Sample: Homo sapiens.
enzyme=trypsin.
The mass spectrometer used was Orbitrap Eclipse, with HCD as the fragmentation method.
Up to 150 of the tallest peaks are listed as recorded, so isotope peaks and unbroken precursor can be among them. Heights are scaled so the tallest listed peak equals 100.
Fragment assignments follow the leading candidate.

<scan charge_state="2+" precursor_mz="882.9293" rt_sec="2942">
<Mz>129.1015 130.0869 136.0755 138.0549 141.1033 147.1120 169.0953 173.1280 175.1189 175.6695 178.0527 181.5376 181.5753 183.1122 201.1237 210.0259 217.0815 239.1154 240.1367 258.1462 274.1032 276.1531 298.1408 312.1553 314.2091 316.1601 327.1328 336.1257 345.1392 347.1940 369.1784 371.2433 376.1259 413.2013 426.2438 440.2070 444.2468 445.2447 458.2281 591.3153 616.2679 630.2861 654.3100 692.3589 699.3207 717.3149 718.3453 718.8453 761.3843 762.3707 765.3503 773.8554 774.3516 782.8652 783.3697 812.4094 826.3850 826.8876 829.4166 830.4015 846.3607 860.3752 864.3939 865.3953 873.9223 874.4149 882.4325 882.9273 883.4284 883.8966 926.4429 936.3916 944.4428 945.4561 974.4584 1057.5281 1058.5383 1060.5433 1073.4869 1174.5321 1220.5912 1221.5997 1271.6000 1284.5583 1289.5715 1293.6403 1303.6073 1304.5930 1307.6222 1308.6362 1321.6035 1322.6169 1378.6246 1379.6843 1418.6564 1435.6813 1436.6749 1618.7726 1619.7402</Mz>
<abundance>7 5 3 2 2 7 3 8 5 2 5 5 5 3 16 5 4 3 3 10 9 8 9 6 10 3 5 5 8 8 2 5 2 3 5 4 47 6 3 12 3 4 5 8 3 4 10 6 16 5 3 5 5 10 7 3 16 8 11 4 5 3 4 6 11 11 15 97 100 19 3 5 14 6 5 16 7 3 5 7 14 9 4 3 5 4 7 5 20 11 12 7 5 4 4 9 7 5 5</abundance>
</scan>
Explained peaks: precursor++ iso1 = 883.4284, precursor++ = 882.9273, y4 = 444.2468, y11 = 1307.6222, y15++ = 826.3850, b2 = 201.1237, y9 = 1057.5281, y8 = 944.4428, y10 = 1220.5912, b12 = 1321.6035, y5 = 591.3153, y7 = 829.4166, precursor-H2O++ = 873.9223, y11 iso1 = 1308.6362, y2-H2O = 258.1462, y13++ = 718.3453, y14++ = 782.8652, internal SEG = 274.1032, internal PAE = 298.1408, y13 = 1435.6813, y10 iso1 = 1221.5997, y15++ iso1 = 826.8876, a2 = 173.1280, y6 = 692.3589, internal SEGA = 345.1392, y2 = 276.1531, y3 = 347.1940, y13 iso1 = 1436.6749, b12 iso1 = 1322.6169, y1-H2O = 129.1015, y14++ iso1 = 783.3697, y1 = 147.1120, y9 iso1 = 1058.5383, b11 = 1174.5321, y13++ iso1 = 718.8453, b3-H2O = 312.1553, b10 = 1073.4869, y1-NH3 = 130.0869, y14-NH3++ = 774.3516, y14-H2O++ = 773.8554, y11++ = 654.3100, internal SE = 217.0815, b5-H2O = 440.2070, b13 = 1418.6564, b2-H2O = 183.1122, internal PA = 169.0953, y8-H2O = 926.4429, b5 = 458.2281, immonium Y = 136.0755, internal HT = 239.1154, internal PA-CO = 141.1033, b4-H2O = 369.1784
Possible sequences:
1. LSEGASYLDHTFPAEK, probability 99%
Modifications: none
Formula: C79H117N19O27
Monoisotopic mass: 1763.8366 Da
Share of listed intensity explained: 71%
Bond coverage: 14 of 15
Neutral mass: 1763.844 Da
Order taken from the database: G4-A5